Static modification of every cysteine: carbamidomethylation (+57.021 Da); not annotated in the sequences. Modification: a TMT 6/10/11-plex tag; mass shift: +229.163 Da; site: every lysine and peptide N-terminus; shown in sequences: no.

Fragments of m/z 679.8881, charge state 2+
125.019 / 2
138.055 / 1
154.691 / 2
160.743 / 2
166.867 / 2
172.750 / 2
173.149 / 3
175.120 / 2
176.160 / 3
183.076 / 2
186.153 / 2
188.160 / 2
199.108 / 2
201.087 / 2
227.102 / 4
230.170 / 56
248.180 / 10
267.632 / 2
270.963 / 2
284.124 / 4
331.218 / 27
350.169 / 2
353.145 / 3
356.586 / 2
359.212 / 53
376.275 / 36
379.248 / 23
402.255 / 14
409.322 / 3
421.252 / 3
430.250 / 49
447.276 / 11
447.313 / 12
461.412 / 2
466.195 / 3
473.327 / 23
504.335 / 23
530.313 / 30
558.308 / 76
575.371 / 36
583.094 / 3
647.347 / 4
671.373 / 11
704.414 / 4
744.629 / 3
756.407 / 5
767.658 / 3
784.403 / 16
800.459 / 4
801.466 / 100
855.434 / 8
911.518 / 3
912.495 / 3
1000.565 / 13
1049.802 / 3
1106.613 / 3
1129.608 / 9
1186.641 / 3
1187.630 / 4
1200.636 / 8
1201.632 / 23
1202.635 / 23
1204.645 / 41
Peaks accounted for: 376.275 [y1]; 447.313 [y2]; 504.335 [y3]; 575.371 [y4]; 704.414 [y5]; 801.466 [y6]; 1000.565 [y8]; 359.212 [b1]; 430.250 [b2]; 558.308 [b3]; 784.403 [b5]; 855.434 [b6]; 911.518 [y7-H2O]; 912.495 [y7-NH3]; 331.218 [a1]; 402.255 [a2]; 530.313 [a3]; 756.407 [a5]; 671.373 [precursor-NH3(2+)]; 183.076 [int(EA-H2O)]; 199.108 [int(PE-CO)]; 201.087 [int(EA)]; 227.102 [int(PE)]; 230.170 [cleaved tag]
Best match: EAQPEAGAK, probability 0.99
PTMs: only the fixed ones; Mass error: +0.7 ppm; Share of listed intensity explained: 70%; Organism: Homo sapiens; Measured neutral mass: 1357.762 Da

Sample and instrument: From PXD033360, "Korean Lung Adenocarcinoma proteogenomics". The origin of the sample is Homo sapiens. Sample conditions: material: lung tissue; clinical group: never-smoker lung adenocarcinoma without EGFR or ALK alteration; extract: tryptic peptides, high-pH reversed-phase fraction, global proteome; fraction: 10. The peptides result from digestion with trypsin. Acquired on Q Exactive with HCD.